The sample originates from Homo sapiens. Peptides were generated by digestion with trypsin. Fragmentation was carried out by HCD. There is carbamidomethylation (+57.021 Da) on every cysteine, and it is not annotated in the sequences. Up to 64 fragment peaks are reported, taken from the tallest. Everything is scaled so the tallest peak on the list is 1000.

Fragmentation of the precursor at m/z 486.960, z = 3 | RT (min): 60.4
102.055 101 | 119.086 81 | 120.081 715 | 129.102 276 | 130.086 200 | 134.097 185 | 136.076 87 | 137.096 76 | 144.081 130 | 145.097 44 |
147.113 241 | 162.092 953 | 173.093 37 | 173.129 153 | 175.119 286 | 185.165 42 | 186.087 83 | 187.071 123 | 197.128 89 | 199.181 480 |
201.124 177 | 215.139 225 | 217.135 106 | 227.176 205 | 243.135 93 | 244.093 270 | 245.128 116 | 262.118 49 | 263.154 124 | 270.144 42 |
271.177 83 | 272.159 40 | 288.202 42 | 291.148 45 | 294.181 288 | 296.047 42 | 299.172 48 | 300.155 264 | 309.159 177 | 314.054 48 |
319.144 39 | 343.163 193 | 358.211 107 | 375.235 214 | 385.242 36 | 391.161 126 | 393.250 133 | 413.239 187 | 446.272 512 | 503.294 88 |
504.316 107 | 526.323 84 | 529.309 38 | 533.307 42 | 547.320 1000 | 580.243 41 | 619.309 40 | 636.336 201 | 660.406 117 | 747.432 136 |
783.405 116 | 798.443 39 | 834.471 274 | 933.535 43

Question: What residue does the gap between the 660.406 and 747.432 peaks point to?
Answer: The gap is 87.026, which matches serine (S), residue mass 87.032.

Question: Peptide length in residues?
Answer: Residues: 14.

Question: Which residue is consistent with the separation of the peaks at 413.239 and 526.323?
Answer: Delta = 113.084; match: leucine or isoleucine (L/I) (residue mass 113.084).

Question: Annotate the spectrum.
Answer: y(1) = 175.119, a(2) = 199.181, b(2) = 227.176, y(2)-NH3 = 271.177, internal ASL = 272.159, y(2) = 288.202, internal IGQ[Deamidated] = 300.155, y(3)-NH3 = 358.211, y(3) = 375.235, a(4) = 385.242, b(4) = 413.239, y(4) = 446.272, b(5) = 526.323, y(5)-H2O = 529.309, y(5) = 547.320, y(6) = 660.406, y(7) = 747.432, y(8) = 834.471, y(9) = 933.535

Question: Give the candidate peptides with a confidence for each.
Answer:
1. LIGQ[Deamidated]IVSSITASLR (prob. 85%)
2. LIGQIVSSITASLR as its M+1 isotope (prob. 5%)

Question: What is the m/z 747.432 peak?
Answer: m/z 747.432, ion y(7), the last 7 residues (SITASLR), charge 1+.

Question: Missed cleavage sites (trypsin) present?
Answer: None were missed.